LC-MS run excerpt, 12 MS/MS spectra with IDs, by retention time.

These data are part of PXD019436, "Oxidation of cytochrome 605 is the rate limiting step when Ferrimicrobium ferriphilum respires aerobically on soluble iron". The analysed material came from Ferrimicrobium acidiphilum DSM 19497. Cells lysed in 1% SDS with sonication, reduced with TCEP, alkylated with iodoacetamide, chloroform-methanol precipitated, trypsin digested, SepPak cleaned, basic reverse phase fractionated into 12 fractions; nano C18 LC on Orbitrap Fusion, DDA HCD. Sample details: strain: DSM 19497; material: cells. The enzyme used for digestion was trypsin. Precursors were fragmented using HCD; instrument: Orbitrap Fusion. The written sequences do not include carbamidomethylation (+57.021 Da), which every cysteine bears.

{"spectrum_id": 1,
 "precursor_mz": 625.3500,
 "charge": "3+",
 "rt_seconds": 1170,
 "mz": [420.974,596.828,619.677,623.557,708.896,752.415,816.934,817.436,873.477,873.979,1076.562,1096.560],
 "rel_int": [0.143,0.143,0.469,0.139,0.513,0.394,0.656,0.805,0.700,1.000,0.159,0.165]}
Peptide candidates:
#1 KLESPAQPLRQVGAHSR (confidence 0.90)
Modifications: none
Backbone bonds with an ion: 4 of 16
Measured neutral mass: 1873.028 Da
Identified fragments: 619.677 -> p-NH3 3+, 708.896 -> y13 2+, 752.415 -> y14 2+, 816.934 -> y15 2+, 817.436 -> y15 2+ M+1, 873.477 -> y16 2+, 873.979 -> y16 2+ M+1

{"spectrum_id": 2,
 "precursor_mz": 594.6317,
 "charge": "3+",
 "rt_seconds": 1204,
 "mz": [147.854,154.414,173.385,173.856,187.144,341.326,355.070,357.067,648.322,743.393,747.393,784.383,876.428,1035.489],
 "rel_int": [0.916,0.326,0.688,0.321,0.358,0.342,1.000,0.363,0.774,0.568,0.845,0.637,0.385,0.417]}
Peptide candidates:
#1 TLKEGVDYEVDEEKK (confidence 0.90)
Modifications: none
Backbone bonds with an ion: 5 of 14
Measured neutral mass: 1780.873 Da
Identified fragments: 187.144 -> a2, 648.322 -> y5, 743.393 -> b7, 747.393 -> y6, 784.383 -> y13 2+, 876.428 -> y7, 1035.489 -> b9

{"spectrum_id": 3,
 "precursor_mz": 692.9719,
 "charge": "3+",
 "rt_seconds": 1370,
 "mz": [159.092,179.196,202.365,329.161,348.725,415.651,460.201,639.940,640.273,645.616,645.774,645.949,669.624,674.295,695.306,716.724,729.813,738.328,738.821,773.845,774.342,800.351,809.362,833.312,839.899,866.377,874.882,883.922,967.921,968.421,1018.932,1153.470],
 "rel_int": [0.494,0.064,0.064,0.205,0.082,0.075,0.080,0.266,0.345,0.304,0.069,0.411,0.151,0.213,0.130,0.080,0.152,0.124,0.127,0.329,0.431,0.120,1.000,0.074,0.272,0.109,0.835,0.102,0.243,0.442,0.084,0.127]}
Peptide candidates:
#1 AAWMAAQGHSFSHGEGSMSK (confidence 0.90)
Modifications: none
Backbone bonds with an ion: 8 of 19
Measured neutral mass: 2075.894 Da
Identified fragments: 159.092 -> immonium W, 329.161 -> b3, 460.201 -> b4, 645.616 -> y18 3+, 645.774 -> y12 2+, 645.949 -> y18 3+ M+1, 674.295 -> y13 2+, 695.306 -> y7, 729.813 -> y14-NH3 2+, 738.328 -> y14 2+, 773.845 -> y15 2+, 774.342 -> y15 2+ M+1, 800.351 -> y16-H2O 2+, 809.362 -> y16 2+, 866.377 -> y17-NH3 2+, 874.882 -> y17 2+, 967.921 -> y18 2+, 968.421 -> y18 2+ M+1

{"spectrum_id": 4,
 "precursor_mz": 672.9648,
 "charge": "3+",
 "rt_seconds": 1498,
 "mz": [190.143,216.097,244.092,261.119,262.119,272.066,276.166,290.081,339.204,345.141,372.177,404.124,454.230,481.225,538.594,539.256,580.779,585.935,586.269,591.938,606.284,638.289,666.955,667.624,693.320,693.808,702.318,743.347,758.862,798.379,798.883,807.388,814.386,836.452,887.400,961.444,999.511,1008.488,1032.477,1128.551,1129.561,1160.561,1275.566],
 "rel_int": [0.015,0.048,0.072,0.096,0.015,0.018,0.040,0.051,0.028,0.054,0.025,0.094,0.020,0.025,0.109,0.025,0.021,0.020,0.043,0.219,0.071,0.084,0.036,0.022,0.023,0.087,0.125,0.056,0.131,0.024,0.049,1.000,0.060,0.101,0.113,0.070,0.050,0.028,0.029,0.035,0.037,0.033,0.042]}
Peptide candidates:
#1 GGECPLQDQAFAHGSGETR (confidence 0.99)
Modifications: only the fixed ones
Backbone bonds with an ion: 12 of 18
Measured neutral mass: 2015.873 Da
Identified fragments: 216.097 -> a3, 244.092 -> b3, 276.166 -> y2, 290.081 -> internal-EC, 339.204 -> internal-PLQ, 372.177 -> y7 2+, 404.124 -> b4, 454.230 -> internal-PLQD, 481.225 -> y9 2+, 580.779 -> y11 2+, 591.938 -> y16 3+, 606.284 -> y6, 638.289 -> y12 2+, 666.955 -> p-H2O 3+, 693.320 -> y13-H2O 2+, 693.808 -> y13-NH3 2+, 702.318 -> y13 2+, 743.347 -> y7, 758.862 -> y14 2+, 798.379 -> y15-H2O 2+, 798.883 -> y15-NH3 2+, 807.388 -> y15 2+, 814.386 -> y8, 887.400 -> y16 2+, 961.444 -> y9, 1032.477 -> y10, 1160.561 -> y11, 1275.566 -> y12

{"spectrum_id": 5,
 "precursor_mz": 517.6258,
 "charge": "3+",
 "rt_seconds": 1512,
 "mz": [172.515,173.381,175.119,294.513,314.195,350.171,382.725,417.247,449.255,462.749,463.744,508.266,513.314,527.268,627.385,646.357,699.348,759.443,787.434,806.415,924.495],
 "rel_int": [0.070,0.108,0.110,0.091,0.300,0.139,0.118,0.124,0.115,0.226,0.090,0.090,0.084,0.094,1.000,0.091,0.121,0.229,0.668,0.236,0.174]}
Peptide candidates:
#1 SDRLTTIHPILER (confidence 0.90)
Modifications: none
Backbone bonds with an ion: 4 of 12
Measured neutral mass: 1549.856 Da
Identified fragments: 175.119 -> y1, 314.195 -> y5 2+, 382.725 -> y6 2+, 417.247 -> y3, 449.255 -> internal-TIHP, 462.749 -> b8 2+, 627.385 -> y5, 759.443 -> a7, 787.434 -> b7, 924.495 -> b8

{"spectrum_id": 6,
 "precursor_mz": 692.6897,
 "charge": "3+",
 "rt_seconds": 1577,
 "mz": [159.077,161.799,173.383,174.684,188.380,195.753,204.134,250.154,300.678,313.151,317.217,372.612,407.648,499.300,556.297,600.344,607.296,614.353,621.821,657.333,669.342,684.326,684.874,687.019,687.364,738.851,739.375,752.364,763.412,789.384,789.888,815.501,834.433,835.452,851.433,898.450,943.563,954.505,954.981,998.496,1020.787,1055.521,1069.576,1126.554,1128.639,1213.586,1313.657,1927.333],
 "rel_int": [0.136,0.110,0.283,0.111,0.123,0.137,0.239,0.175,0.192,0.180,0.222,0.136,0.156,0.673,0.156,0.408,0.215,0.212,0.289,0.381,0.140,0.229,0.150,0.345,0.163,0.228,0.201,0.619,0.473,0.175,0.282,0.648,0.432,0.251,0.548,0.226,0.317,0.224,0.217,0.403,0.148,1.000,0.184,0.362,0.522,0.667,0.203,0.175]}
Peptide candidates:
#1 APLKDRDDLSMAYTPGVAR (confidence 0.90)
Modifications: none
Backbone bonds with an ion: 5 of 18
Measured neutral mass: 2075.047 Da
Identified fragments: 250.154 -> y5 2+, 300.678 -> y6 2+, 499.300 -> y5, 556.297 -> b10 2+, 600.344 -> y6, 621.821 -> b11 2+, 657.333 -> b12 2+, 687.019 -> p-NH3 3+, 738.851 -> b13 2+, 763.412 -> y7, 789.384 -> b14 2+, 789.888 -> b14 2+ M+1, 834.433 -> y8, 1313.657 -> b12
Likely also present: TASAGFVNMTATSK/2 at m/z 693.34, with 752.364 -> y7, 851.433 -> y8, 998.496 -> y9, 1055.521 -> y10, 1126.554 -> y11, 1213.586 -> y12

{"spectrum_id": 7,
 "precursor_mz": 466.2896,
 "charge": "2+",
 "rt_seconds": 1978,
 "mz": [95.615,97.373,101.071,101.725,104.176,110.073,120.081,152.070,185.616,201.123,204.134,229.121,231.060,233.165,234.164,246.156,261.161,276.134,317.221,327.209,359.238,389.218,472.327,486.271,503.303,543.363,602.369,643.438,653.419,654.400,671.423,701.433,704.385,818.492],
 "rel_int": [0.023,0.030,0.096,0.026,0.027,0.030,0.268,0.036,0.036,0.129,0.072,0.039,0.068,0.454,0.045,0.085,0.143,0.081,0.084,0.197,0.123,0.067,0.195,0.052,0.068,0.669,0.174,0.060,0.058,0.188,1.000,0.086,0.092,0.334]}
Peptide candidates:
#1 IFQALLAR (confidence 0.99)
Modifications: none
Backbone bonds with an ion: 6 of 7
Measured neutral mass: 930.565 Da
Identified fragments: 101.071 -> immonium Q, 120.081 -> immonium F, 233.165 -> a2, 246.156 -> y2, 261.161 -> b2, 276.134 -> internal-FQ, 359.238 -> y3, 389.218 -> b3, 472.327 -> y4, 543.363 -> y5, 654.400 -> y6-NH3, 671.423 -> y6, 818.492 -> y7

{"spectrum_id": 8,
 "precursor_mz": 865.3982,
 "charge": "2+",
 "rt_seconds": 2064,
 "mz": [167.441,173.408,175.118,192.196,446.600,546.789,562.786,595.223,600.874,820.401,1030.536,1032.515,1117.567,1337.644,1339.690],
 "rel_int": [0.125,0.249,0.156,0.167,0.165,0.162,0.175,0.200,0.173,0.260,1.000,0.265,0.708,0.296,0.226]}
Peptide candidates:
#1 GM(ox)TSGYSPIGAMLASDR (confidence 0.90)
Modifications: oxidation on M2
Backbone bonds with an ion: 5 of 16
Measured neutral mass: 1728.782 Da
Identified fragments: 175.118 -> y1, 595.223 -> b6-H2O, 820.401 -> y8, 1030.536 -> y10, 1117.567 -> y11, 1337.644 -> y13

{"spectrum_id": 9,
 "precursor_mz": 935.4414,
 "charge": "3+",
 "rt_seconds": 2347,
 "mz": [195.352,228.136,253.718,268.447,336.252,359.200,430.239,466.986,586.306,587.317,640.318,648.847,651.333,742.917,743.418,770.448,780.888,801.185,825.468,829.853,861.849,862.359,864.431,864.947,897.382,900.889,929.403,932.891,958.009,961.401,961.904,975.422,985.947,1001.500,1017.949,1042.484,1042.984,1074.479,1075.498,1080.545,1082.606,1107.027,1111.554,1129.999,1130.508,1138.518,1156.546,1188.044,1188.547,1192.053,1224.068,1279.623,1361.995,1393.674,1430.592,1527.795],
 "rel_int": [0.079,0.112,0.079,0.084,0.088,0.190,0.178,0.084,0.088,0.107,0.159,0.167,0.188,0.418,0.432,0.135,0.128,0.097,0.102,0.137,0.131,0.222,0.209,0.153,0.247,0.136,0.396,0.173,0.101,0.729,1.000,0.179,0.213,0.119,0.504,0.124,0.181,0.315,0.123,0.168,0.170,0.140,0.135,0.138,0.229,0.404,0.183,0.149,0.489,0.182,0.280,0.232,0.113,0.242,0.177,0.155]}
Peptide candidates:
#1 ASSLAVQLLGAAGYM(ox)QDHPTEM(ox)YYR (confidence 0.90)
Modifications: oxidation on M15 and oxidation on M22
Backbone bonds with an ion: 10 of 24
Measured neutral mass: 2803.302 Da
Identified fragments: 359.200 -> b4, 430.239 -> b5, 640.318 -> b7-NH3, 770.448 -> b8, 829.853 -> y13-CH4SO 2+, 861.849 -> y13 2+, 862.359 -> y13 2+ M+1, 897.382 -> y14 2+, 900.889 -> y15-CH4SO 2+, 929.403 -> y16-CH4SO 2+, 932.891 -> y15 2+, 961.401 -> y16 2+, 961.904 -> y16 2+ M+1, 975.422 -> y7, 985.947 -> y17-CH4SO 2+, 1017.949 -> y17 2+, 1042.484 -> y18-CH4SO 2+, 1042.984 -> y18-CH4SO 2+ M+1, 1074.479 -> y18 2+, 1082.606 -> b12, 1129.999 -> y19-NH3 2+, 1130.508 -> y19-NH3 2+ M+1, 1138.518 -> y19 2+, 1188.044 -> y20 2+

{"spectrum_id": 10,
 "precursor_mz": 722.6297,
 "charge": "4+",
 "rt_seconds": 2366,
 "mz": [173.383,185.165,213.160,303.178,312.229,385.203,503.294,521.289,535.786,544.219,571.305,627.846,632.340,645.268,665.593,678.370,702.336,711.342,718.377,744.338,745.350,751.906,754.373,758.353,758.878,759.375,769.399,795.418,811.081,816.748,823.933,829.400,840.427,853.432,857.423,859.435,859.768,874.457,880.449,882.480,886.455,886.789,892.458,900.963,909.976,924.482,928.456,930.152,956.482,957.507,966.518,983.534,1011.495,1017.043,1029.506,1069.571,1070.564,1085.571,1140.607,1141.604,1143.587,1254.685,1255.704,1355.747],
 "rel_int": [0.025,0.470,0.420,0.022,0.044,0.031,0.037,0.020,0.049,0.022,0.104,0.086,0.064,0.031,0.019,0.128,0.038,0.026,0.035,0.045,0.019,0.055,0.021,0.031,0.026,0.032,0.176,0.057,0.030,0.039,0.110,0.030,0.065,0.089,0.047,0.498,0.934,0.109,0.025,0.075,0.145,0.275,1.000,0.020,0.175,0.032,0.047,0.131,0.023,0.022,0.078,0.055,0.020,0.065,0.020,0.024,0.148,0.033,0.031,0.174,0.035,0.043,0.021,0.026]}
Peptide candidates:
#1 VLVGAYDHTIATGSFTLASTLHETVAGR (confidence 0.99)
Modifications: none
Backbone bonds with an ion: 23 of 27
Measured neutral mass: 2886.490 Da
Identified fragments: 185.165 -> a2, 213.160 -> b2, 303.178 -> y3, 312.229 -> b3, 385.203 -> y7 2+, 503.294 -> y5, 535.786 -> y10 2+, 571.305 -> y11 2+, 627.846 -> y12 2+, 632.340 -> y6, 678.370 -> y13 2+, 718.377 -> b7, 751.906 -> y14 2+, 769.399 -> y7, 795.418 -> y15 2+, 816.748 -> y23 3+, 823.933 -> y16 2+, 840.427 -> y24 3+, 859.435 -> y25 3+, 859.768 -> y25 3+ M+1, 874.457 -> y17 2+, 882.480 -> y8, 892.458 -> y26 3+, 900.963 -> y18-H2O 2+, 909.976 -> y18 2+, 930.152 -> y27 3+, 956.482 -> b9, 957.507 -> y19-H2O 2+, 966.518 -> y19 2+, 983.534 -> y9, 1017.043 -> y20 2+, 1069.571 -> b10, 1070.564 -> y10, 1085.571 -> y21 2+, 1140.607 -> b11, 1141.604 -> y11, 1254.685 -> y12

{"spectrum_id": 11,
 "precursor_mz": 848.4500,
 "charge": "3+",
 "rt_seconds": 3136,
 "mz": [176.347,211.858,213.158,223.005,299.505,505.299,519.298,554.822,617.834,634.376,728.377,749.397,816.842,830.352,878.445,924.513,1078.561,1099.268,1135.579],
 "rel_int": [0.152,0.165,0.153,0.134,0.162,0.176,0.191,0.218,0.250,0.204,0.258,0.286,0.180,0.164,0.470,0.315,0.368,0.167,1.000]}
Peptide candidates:
#1 VLAETDVPVIASGGVGSLEDFLAGAR (confidence 0.90)
Modifications: none
Backbone bonds with an ion: 9 of 25
Measured neutral mass: 2542.328 Da
Identified fragments: 213.158 -> b2, 617.834 -> y12 2+, 634.376 -> y6, 728.377 -> b7, 749.397 -> y7, 878.445 -> y8, 924.513 -> b9, 1078.561 -> y10, 1135.579 -> y11

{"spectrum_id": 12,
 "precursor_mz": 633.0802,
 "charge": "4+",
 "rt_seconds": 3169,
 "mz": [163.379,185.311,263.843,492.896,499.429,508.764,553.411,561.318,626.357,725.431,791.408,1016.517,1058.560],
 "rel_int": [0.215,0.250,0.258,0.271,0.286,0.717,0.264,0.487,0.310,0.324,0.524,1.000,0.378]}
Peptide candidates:
#1 VLDGAVAVFDAVAGVEPQTETVWR (confidence 0.90)
Modifications: none
Backbone bonds with an ion: 6 of 23
Measured neutral mass: 2528.292 Da
Identified fragments: 508.764 -> y8 2+, 561.318 -> y4, 626.357 -> b7, 725.431 -> b8, 791.408 -> y6, 1016.517 -> y8, 1058.560 -> b11